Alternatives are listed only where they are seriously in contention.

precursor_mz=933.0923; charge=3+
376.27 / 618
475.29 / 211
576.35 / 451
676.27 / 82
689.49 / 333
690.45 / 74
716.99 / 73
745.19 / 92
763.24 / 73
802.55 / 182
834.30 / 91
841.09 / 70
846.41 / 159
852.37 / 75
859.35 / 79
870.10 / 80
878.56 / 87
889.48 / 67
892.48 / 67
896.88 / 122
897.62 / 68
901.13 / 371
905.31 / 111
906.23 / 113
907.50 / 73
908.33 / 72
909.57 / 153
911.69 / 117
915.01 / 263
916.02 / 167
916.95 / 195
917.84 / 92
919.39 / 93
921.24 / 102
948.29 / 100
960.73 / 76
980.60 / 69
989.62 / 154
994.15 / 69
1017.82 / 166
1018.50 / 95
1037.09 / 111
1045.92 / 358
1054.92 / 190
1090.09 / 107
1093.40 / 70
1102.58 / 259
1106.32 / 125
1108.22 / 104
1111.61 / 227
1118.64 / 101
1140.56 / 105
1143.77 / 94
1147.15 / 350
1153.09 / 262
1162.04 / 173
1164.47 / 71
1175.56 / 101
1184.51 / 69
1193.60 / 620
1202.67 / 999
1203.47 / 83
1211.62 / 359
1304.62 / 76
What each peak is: {"376.27": "y1", "475.29": "y2", "576.35": "y3", "676.27": "b7", "689.49": "y4", "690.45": "y4 isotope", "716.99": "y12^2", "745.19": "b8-18", "763.24": "b8", "802.55": "y5", "846.41": "y15^2", "859.35": "b10-18", "870.10": "b21^2", "896.88": "y16^2", "948.29": "b11", "980.60": "y19-18^2", "989.62": "y19^2", "1018.50": "y20^2", "1045.92": "b24-18^2", "1054.92": "b24^2", "1090.09": "y22^2", "1102.58": "b25-18^2", "1106.32": "b13", "1111.61": "b25^2", "1118.64": "y23^2", "1147.15": "y24^2", "1153.09": "b26-18^2", "1162.04": "b26^2", "1193.60": "b14", "1202.67": "b27-18^2 or y25-18^2", "1211.62": "y25^2 or b27^2", "1304.62": "y27^2"}
Possible sequences:
* [+42.0106]-M[+15.9949]EGEGGGSGGAGTSGDSGDGGEQLLTVK[+229.1629] 99%
Modifications: acetylation on the N-terminus, oxidation on M1 and a TMT 6/10/11-plex tag on K28
Precursor error: -0.3 ppm
Share of listed intensity explained: 67%
Backbone bonds with an ion: 18 of 27
Residues whose order the peaks leave open: E2-E4, G10-A11, G15-D16, S17-G21, E22-Q23

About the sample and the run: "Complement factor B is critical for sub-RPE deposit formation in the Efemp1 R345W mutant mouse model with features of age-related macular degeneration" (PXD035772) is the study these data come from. The sample was prepared from Mus musculus. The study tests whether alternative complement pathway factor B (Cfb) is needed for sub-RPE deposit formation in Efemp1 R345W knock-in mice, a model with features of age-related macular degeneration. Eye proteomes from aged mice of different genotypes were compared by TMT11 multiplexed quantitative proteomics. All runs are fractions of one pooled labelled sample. Enzyme: trypsin. Run on Orbitrap Fusion Lumos, fragmented with CID. The fragment scans are low resolution (about ±0.5 m/z).